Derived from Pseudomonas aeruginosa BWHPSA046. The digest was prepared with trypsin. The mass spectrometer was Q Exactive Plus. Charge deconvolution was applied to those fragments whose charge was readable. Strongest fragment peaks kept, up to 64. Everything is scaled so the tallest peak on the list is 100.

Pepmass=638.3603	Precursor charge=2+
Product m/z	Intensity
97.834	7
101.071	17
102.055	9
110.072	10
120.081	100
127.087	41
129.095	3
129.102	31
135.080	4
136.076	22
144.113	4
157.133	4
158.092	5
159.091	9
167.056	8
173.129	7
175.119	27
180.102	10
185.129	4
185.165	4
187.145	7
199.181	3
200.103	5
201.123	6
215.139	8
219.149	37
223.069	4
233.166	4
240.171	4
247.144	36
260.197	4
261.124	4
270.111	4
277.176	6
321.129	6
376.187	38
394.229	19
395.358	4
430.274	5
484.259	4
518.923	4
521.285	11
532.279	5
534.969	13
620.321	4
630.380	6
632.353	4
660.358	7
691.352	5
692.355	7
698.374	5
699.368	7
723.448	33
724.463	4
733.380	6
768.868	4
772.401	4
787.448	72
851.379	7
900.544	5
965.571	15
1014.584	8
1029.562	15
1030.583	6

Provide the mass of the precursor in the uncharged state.
1274.706 Da = 2 × (m/z − 1.00728).

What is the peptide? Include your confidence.
FVEIPM(ox)LGVVR [0.99]

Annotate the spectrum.
102.055 is imm. E, 120.081 is imm. F, 158.092 is y1-NH3+, 175.119 is y1+, 219.149 is a2+, 247.144 is b2+, 376.187 is b3+, 394.229 is y7++, 430.274 is y4+, 723.448 is y7-CH4SO+, 787.448 is y7+, 900.544 is y8+, 965.571 is y9-CH4SO+, 1029.562 is y9+